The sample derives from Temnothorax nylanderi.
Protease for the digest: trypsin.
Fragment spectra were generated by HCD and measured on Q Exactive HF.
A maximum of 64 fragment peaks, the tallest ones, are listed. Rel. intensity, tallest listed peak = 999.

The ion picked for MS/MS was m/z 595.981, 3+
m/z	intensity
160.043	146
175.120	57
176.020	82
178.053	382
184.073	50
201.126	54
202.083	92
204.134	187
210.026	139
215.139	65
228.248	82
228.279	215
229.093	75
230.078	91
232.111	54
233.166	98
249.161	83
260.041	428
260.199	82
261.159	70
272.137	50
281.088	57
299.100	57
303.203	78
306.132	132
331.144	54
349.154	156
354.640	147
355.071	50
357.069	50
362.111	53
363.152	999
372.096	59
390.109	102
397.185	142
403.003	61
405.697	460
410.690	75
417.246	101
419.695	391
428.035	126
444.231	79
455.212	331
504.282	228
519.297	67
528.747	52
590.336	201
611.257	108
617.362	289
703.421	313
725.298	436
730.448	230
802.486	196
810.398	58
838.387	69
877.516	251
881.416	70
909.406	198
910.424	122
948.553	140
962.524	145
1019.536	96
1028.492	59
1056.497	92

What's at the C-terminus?
K, that is, lysine.

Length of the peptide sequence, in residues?
The peptide has 16 residues.

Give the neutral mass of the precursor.
In daltons, 1784.921, from (m/z − 1.00728) × 3.

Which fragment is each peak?
y2 204.13 | y3 303.20 | y4 417.25 | y5 504.28 | y6 617.36 | y7 730.45 | y8 877.52 | y9 948.55 | b2 272.14 | b5 611.26 | b5++ 306.13 | b6 725.30 | b6++ 363.15 | b7 838.39 | b7++ 419.70 | b8++ 455.21 | b9 1056.50 | b9++ 528.75 | b6-NH3++ 354.64 | b7-H2O++ 410.69 | a9 1028.49 | internal SN-H2O 184.07 | internal LS 201.13 | internal SN 202.08 | internal DN 230.08 | internal FL-CO 233.17 | internal FL 261.16

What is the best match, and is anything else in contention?
RDHSDNLAFLLSNVGK (confidence 0.99)

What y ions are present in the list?
y2, y3, y4, y5, y6, y7, y8 and y9.

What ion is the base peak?
That peak, m/z 363.152, is b6++: the first 6 residues (RDHSDN), charge 2+.